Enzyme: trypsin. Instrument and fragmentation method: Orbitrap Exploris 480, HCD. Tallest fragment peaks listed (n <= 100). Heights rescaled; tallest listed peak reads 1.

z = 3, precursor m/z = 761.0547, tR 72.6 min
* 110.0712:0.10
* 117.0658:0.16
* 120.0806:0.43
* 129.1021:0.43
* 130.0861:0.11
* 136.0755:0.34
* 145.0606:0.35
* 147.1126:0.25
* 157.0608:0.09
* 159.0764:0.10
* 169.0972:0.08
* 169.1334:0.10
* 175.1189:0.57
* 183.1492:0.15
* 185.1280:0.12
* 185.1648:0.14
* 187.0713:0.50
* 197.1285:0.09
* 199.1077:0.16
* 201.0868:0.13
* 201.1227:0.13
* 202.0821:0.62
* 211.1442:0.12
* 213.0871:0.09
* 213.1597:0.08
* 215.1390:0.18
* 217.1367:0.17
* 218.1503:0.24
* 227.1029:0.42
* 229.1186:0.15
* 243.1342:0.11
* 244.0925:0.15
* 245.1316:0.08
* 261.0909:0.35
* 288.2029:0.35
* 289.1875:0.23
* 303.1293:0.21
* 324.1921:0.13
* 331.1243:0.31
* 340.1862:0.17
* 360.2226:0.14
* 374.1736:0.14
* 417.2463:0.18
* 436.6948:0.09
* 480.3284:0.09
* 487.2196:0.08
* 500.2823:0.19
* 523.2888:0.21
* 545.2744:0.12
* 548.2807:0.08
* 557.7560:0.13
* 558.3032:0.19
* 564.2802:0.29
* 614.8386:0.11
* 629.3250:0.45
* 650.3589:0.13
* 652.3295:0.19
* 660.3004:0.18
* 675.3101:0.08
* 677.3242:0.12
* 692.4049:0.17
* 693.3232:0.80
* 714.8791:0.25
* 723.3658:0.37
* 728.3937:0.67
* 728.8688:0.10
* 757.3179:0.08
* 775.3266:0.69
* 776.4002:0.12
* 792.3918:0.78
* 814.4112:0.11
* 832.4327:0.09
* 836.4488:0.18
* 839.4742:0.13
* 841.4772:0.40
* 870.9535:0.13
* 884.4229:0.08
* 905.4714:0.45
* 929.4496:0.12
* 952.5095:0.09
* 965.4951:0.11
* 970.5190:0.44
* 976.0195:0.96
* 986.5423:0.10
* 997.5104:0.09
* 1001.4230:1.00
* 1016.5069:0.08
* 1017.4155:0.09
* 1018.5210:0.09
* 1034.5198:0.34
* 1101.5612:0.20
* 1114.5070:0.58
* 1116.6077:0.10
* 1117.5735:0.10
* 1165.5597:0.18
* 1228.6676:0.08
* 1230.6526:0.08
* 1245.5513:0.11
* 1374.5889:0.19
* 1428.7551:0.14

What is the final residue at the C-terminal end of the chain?
Lysine [K].

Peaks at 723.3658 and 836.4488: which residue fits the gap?
The gap equals 113.0830 and corresponds to leucine or isoleucine (L/I), which has a residue mass of 113.0841.

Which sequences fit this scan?
* SGGEPLIRPDFFELAEYAAAK [99%]

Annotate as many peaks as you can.
117.0658 → a2
120.0806 → F immonium
129.1021 → y1-H2O
130.0861 → y1-NH3
136.0755 → Y immonium
145.0606 → b2
147.1126 → y1
201.1227 → y2-NH3
202.0821 → b3
218.1503 → y2
244.0925 → int. GGE
289.1875 → y3
303.1293 → a4
331.1243 → b4
340.1862 → int. EPL
360.2226 → y4
480.3284 → int. PLIR
523.2888 → y5
652.3295 → y6
692.4049 → int. PLIRPD
723.3658 → y7
814.4112 → y14++
836.4488 → y8
870.9535 → y15++
965.4951 → y9
976.0195 → y17++

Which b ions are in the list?
b2, b3 and b4.

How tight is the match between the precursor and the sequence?
The theoretical m/z is 761.0548, which gives an error of -0.2 ppm.

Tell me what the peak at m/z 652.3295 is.
The peak at m/z 652.3295 belongs to y6, i.e. the last 6 residues (EYAAAK), charge 1+.

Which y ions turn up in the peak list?
y1, y2, y3, y4, y5, y6, y7, y8, y9, y14, y15 and y17.